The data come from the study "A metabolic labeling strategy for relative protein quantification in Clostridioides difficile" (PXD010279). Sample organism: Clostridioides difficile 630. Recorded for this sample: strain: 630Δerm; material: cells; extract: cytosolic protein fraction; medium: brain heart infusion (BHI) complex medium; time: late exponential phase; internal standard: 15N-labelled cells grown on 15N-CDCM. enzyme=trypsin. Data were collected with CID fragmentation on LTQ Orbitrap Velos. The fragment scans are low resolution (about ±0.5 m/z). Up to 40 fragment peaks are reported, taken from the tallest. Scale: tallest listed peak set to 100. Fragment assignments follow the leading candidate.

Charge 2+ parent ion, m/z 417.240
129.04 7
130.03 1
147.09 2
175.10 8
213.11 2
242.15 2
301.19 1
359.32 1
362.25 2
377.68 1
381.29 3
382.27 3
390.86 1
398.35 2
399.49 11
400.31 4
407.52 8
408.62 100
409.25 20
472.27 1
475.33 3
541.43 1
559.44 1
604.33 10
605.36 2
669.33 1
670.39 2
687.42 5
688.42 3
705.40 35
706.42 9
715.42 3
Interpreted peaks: y3 at 362.25, y4 at 475.33, y5 at 604.33, y6 at 705.40, b4 at 472.27, y1-H2O at 129.04, prec-H2O^2 at 408.62, y5 13C at 605.36, y6 13C at 706.42
Best candidate: KTELSQK
Estimated probability: 99%
Cleavages seen: 4 of 6; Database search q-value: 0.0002; Species: Clostridioides difficile; Observed mass: 832.465 Da